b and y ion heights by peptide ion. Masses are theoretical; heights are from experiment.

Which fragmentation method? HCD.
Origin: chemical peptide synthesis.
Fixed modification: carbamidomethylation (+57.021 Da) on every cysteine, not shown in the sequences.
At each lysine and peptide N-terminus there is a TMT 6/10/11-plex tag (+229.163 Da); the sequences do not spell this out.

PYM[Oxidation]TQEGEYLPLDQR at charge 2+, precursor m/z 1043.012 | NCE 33
```
ion 175.119: 7.0 (y1)
ion 303.178: 100.0 (y2)
ion 418.204: 2.0 (y3)
ion 490.286: 8.0 (b2)
ion 628.341: 11.0 (y5)
ion 637.322: 2.0 (b3)
ion 741.425: 2.0 (y6)
ion 866.428: 1.0 (b5)
ion 904.489: 4.0 (y7)
ion 995.471: 2.0 (b6)
ion 1090.553: 5.0 (y9)
ion 1181.535: 2.0 (b8)
ion 1219.595: 1.0 (y10)
ion 1344.598: 2.0 (b9)
ion 1347.654: 2.0 (y11)
ion 1448.702: 1.0 (y12)
ion 1457.682: 2.0 (b10)
```

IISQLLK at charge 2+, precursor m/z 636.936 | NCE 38
```
ion 343.254: 100.0 (b1)
ion 376.276: 63.0 (y1)
ion 456.338: 45.0 (b2)
ion 489.360: 36.0 (y2)
ion 543.370: 18.0 (b3)
ion 602.444: 23.0 (y3)
ion 671.429: 27.0 (b4)
ion 730.502: 10.0 (y4)
ion 784.513: 25.0 (b5)
ion 817.534: 37.0 (y5)
ion 897.597: 13.0 (b6)
ion 930.619: 35.0 (y6)
```

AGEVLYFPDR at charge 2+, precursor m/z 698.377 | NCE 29
```
ion 175.119: 100.0 (y1)
ion 301.207: 19.0 (b1)
ion 358.229: 6.0 (b2)
ion 387.199: 19.0 (y3)
ion 487.271: 31.0 (b3)
ion 534.267: 11.0 (y4)
ion 586.340: 19.0 (b4)
ion 699.424: 42.0 (b5)
ion 810.414: 15.0 (y6)
ion 862.487: 48.0 (b6)
ion 909.483: 23.0 (y7)
ion 1009.556: 53.0 (b7)
ion 1038.526: 3.0 (y8)
ion 1095.547: 21.0 (y9)
ion 1221.635: 69.0 (b9)
```

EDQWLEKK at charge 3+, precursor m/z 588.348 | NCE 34
```
ion 359.213: 20.0 (b1)
ion 367.270: 40.0 (y2^2+)
ion 376.276: 40.0 (y1)
ion 474.240: 100.0 (b2)
ion 488.334: 20.0 (y4^2+)
ion 581.373: 20.0 (y5^2+)
ion 602.298: 20.0 (b3)
ion 645.403: 100.0 (y6^2+)
ion 702.916: 20.0 (y7^2+)
```

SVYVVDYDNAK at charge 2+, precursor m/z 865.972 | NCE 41
```
ion 317.202: 98.0 (b1)
ion 376.276: 49.0 (y1)
ion 416.271: 89.0 (b2)
ion 447.313: 25.0 (y2)
ion 561.356: 45.0 (y3)
ion 579.334: 100.0 (b3)
ion 676.383: 11.0 (y4)
ion 678.402: 43.0 (b4)
ion 777.471: 12.0 (b5)
ion 839.446: 18.0 (y5)
ion 892.498: 25.0 (b6)
ion 954.473: 9.0 (y6)
ion 1053.541: 6.0 (y7)
ion 1055.561: 2.0 (b7)
ion 1152.610: 4.0 (y8)
ion 1170.588: 5.0 (b8)
ion 1284.631: 1.0 (b9)
ion 1315.673: 2.0 (y9)
```

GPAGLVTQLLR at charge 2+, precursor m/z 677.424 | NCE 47
```
ion 175.119: 100.0 (y1)
ion 287.192: 44.0 (b1)
ion 288.203: 15.0 (y2)
ion 401.287: 8.0 (y3)
ion 455.282: 15.0 (b3)
ion 512.303: 78.0 (b4)
ion 529.346: 7.0 (y4)
ion 625.387: 93.0 (b5)
ion 630.393: 7.0 (y5)
ion 724.456: 30.0 (b6)
ion 729.462: 5.0 (y6)
ion 825.503: 12.0 (b7)
ion 842.546: 7.0 (y7)
ion 899.567: 5.0 (y8)
ion 953.562: 9.0 (b8)
ion 970.604: 5.0 (y9)
ion 1067.657: 7.0 (y10)
```

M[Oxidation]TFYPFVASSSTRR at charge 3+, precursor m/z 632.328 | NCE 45
```
ion 166.114: 2.0 (y2^2+)
ion 175.119: 100.0 (y1)
ion 260.154: 2.0 (y4^2+)
ion 303.670: 4.0 (y5^2+)
ion 331.220: 10.0 (y2)
ion 347.186: 6.0 (y6^2+)
ion 377.206: 16.0 (b1)
ion 382.704: 5.0 (y7^2+)
ion 432.238: 6.0 (y8^2+)
ion 478.253: 41.0 (b2)
ion 505.773: 4.0 (y9^2+)
ion 554.299: 28.0 (y10^2+)
ion 606.332: 5.0 (y5)
ion 625.322: 55.0 (b3)
ion 635.831: 5.0 (y11^2+)
ion 693.364: 10.0 (y6)
ion 709.365: 10.0 (y12^2+)
ion 764.401: 16.0 (y7)
ion 788.385: 47.0 (b4)
ion 863.469: 7.0 (y8)
ion 1010.538: 4.0 (y9)
ion 1032.506: 3.0 (b6)
ion 1107.591: 10.0 (y10)
```

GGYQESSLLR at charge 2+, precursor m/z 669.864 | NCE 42
```
ion 175.119: 100.0 (y1)
ion 287.192: 11.0 (b1)
ion 288.203: 11.0 (y2)
ion 344.213: 14.0 (b2)
ion 401.287: 6.0 (y3)
ion 488.319: 6.0 (y4)
ion 507.276: 37.0 (b3)
ion 575.351: 25.0 (y5)
ion 635.335: 32.0 (b4)
ion 704.394: 5.0 (y6)
ion 764.378: 23.0 (b5)
ion 832.452: 5.0 (y7)
ion 851.410: 16.0 (b6)
ion 938.442: 27.0 (b7)
ion 995.516: 2.0 (y8)
ion 1051.526: 6.0 (b8)
ion 1052.537: 7.0 (y9)
```

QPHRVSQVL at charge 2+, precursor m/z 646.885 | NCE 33
```
ion 231.170: 4.0 (y2)
ion 358.229: 100.0 (b1)
ion 359.229: 15.0 (y3)
ion 374.724: 12.0 (b4^2+)
ion 424.259: 5.0 (b5^2+)
ion 467.775: 9.0 (b6^2+)
ion 468.275: 8.0 (y8^2+)
ion 531.804: 41.0 (b7^2+)
ion 581.338: 48.0 (b8^2+)
ion 592.340: 4.0 (b3)
ion 701.430: 5.0 (y6)
ion 838.489: 3.0 (y7)
ion 935.542: 94.0 (y8)
```

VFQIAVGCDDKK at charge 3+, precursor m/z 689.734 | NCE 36
```
ion 329.239: 74.0 (b1)
ion 367.270: 100.0 (y2^2+)
ion 376.276: 20.0 (y1)
ion 424.784: 59.0 (y3^2+)
ion 476.307: 33.0 (b2)
ion 482.297: 7.0 (y4^2+)
ion 562.313: 9.0 (y5^2+)
ion 590.823: 30.0 (y6^2+)
ion 604.366: 71.0 (b3)
ion 640.358: 21.0 (y7^2+)
ion 675.876: 35.0 (y8^2+)
ion 717.450: 42.0 (b4)
ion 732.418: 24.0 (y9^2+)
ion 733.534: 19.0 (y2)
ion 788.487: 46.0 (b5)
ion 796.448: 15.0 (y10^2+)
ion 846.463: 5.0 (b11^2+)
ion 848.561: 10.0 (y3)
ion 869.982: 50.0 (y11^2+)
ion 887.555: 24.0 (b6)
ion 944.577: 5.0 (b7)
ion 963.588: 6.0 (y4)
ion 1104.607: 3.0 (b8)
ion 1123.618: 10.0 (y5)
ion 1180.640: 34.0 (y6)
ion 1219.634: 13.0 (b9)
ion 1279.708: 14.0 (y7)
ion 1334.661: 18.0 (b10)
ion 1350.745: 17.0 (y8)
ion 1463.829: 6.0 (y9)
ion 1738.956: 2.0 (y11)
```

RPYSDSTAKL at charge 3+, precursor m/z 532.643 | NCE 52
```
ion 132.102: 8.0 (y1)
ion 193.639: 11.0 (b1^2+)
ion 323.697: 7.0 (b3^2+)
ion 367.213: 10.0 (b4^2+)
ion 386.271: 76.0 (b1)
ion 424.727: 100.0 (b5^2+)
ion 468.243: 11.0 (b6^2+)
ion 489.360: 47.0 (y2)
ion 518.767: 8.0 (b7^2+)
ion 554.285: 4.0 (b8^2+)
ion 560.397: 39.0 (y3)
ion 646.387: 5.0 (b3)
ion 661.445: 7.0 (y4)
ion 733.419: 7.0 (b4)
ion 748.477: 15.0 (y5)
ion 848.446: 34.0 (b5)
ion 935.478: 4.0 (b6)
ion 1036.526: 7.0 (b7)
ion 1107.563: 5.0 (b8)
```

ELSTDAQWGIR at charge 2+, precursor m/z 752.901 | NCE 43
```
ion 175.119: 80.0 (y1)
ion 288.203: 8.0 (y2)
ion 345.224: 15.0 (y3)
ion 359.213: 100.0 (b1)
ion 472.297: 29.0 (b2)
ion 531.304: 12.0 (y4)
ion 559.329: 19.0 (b3)
ion 660.377: 8.0 (b4)
ion 730.399: 50.0 (y6)
ion 775.404: 61.0 (b5)
ion 845.426: 4.0 (y7)
ion 846.441: 17.0 (b6)
ion 974.499: 10.0 (b7)
ion 1033.506: 4.0 (y9)
ion 1146.590: 4.0 (y10)
```